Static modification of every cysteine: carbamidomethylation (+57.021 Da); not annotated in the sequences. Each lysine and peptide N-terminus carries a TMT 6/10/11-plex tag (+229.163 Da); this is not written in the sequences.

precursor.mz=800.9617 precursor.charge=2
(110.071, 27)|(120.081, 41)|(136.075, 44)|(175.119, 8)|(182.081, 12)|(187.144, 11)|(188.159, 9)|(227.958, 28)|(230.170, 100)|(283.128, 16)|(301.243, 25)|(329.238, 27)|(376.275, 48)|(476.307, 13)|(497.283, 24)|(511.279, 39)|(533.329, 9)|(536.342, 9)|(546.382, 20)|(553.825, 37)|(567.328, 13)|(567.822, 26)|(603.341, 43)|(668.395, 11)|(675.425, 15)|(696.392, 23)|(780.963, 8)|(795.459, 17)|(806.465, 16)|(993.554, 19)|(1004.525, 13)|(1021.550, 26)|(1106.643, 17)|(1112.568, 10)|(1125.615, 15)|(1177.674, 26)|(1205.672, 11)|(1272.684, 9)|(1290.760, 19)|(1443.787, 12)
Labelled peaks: 120.081 (imm F), 136.075 (imm Y), 230.170 (whole tag), 301.243 (a_1), 329.238 (b_1), 376.275 (y_1), 476.307 (b_2), 533.329 (b_3), 546.382 (y_3), 668.395 (a_4), 675.425 (y_4), 696.392 (b_4), 795.459 (b_5), 806.465 (y_5), 1112.568 (b_8), 1125.615 (y_8), 1272.684 (y_9)
Peptide candidates:
1) VFGYVMEGLK, almost certain
Modifications: only the fixed ones | Elemental formula: C70[13C]8H123N13[15N]2O18S | Precursor error: -0.7 ppm | Bonds covered: 9 of 9 | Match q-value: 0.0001 | Residues whose order the peaks leave open: none

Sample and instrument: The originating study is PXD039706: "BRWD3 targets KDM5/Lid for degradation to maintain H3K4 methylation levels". Species of origin: Drosophila melanogaster. Sample details: material: embryos; time: 18-24 h after egg laying; extract: anti-HA immunoprecipitation; mixed conditions: BRWD3-HA IP and Oregon-R control IP, 3 replicates each. The digest was prepared with trypsin. Tandem mass spectra were obtained on Orbitrap Fusion by means of HCD fragmentation.